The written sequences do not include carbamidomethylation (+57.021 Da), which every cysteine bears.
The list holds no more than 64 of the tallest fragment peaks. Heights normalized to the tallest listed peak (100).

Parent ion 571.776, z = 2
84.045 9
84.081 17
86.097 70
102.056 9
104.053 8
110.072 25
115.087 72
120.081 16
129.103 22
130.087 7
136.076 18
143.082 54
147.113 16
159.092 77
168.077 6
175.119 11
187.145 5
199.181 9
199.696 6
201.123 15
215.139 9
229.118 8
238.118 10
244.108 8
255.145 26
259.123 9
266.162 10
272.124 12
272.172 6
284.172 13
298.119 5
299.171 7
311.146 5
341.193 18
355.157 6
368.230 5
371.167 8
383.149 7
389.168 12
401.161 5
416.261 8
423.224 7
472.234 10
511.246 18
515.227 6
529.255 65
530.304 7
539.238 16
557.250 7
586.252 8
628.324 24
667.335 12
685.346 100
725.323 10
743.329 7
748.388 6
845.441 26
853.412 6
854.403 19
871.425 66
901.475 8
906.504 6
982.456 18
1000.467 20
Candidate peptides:
1) [Carbamyl]-VEWGVGMGHK	0.90
Monoisotopic mass: 1141.5339 Da
Explained intensity: 62%
Residues whose order the peaks leave open: none
Identified fragments:
* 84.045 = imm. E-H2O
* 84.081 = imm. K-NH3
* 102.056 = imm. E
* 104.053 = imm. M
* 110.072 = imm. H
* 115.087 = a1
* 129.103 = y1-H2O
* 130.087 = y1-NH3
* 143.082 = b1
* 147.113 = y1
* 159.092 = imm. W
* 244.108 = int WG
* 266.162 = y2-H2O
* 272.124 = b2
* 284.172 = y2
* 341.193 = y3
* 383.149 = int GMGH
* 472.234 = y4
* 515.227 = b4
* 529.255 = y5
* 628.324 = y6
* 685.346 = y7
* 854.403 = y8-NH3
* 871.425 = y8
* 982.456 = y9-H2O
* 1000.467 = y9

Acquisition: The sample: organism: Treponema phagedenis; material: cell pellet. Peptides were generated by digestion with trypsin. Instrument of acquisition: Q Exactive.